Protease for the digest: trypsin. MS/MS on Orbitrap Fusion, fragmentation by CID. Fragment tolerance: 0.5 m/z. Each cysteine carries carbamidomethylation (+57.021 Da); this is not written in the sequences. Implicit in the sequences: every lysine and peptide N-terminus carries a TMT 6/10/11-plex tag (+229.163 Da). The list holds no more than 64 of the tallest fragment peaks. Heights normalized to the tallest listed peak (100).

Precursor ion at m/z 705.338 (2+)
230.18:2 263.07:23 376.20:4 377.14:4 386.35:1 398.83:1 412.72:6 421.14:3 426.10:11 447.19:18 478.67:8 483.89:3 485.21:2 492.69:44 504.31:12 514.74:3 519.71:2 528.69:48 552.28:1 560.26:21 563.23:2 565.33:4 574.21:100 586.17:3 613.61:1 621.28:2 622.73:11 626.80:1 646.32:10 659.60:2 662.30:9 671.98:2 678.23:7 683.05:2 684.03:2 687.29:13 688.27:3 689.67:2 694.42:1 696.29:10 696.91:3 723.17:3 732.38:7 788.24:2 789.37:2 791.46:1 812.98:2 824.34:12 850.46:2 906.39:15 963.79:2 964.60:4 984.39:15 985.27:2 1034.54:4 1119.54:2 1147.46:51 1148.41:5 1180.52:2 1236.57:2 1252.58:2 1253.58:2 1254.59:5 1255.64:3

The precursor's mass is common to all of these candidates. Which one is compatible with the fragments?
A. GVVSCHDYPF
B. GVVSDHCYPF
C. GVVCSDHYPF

Answer: B

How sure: firm, 99%
Peak annotations: 574.21 b8(2+), 1147.46 b8, 492.69 b7(2+), 263.07 y2, 984.39 b7, 687.29 b5, 824.34 b6, 622.73 b9(2+), 426.10 y3, 696.29 precursor-H2O(2+), 412.72 b6(2+), 1148.41 b8 isotope, 723.17 y5, 688.27 b5 isotope, 586.17 y4, 985.27 b7 isotope